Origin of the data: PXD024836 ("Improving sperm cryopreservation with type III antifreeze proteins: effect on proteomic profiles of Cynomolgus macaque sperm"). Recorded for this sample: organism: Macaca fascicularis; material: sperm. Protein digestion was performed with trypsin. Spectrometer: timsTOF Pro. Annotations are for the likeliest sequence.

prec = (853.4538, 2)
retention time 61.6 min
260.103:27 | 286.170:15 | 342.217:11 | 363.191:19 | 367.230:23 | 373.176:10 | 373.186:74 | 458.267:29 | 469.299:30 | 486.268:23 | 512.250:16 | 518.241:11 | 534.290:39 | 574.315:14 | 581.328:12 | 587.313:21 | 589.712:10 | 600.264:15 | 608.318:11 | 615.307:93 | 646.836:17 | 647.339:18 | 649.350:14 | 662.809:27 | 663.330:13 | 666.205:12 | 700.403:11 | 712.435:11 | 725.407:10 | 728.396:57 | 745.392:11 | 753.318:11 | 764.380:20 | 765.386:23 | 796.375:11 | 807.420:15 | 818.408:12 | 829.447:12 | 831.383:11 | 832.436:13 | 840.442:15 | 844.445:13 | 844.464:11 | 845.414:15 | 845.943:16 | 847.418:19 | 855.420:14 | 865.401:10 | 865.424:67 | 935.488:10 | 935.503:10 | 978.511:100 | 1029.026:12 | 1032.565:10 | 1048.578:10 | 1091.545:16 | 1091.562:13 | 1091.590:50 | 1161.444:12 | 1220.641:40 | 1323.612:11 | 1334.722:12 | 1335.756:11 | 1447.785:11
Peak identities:
y3	363.191
y4	534.290
y5	663.330
y6	764.380
y7	865.424
y8	978.511
y9	1091.590
y10	1220.641
b2	260.103
b3	373.186
b4	486.268
b5	615.307
b6	728.396
y7-H2O	847.418
a5	587.313
p-H2O^2	844.445
internal LLEI	469.299
Ranked matches:
#1 MQLLEIITTEK[Carbamyl]TSR, 90%
PTMs: carbamylation on K11; Chemical formula: C72H128N20O25S; Theoretical neutral mass: 1704.9080 Da; Precursor error: -8.8 ppm; Explained intensity: 53%; Cleavages seen: 10 of 13; Precursor neutral mass: 1704.893 Da; Order not shown by the fragments: M1-Q2, T12-R14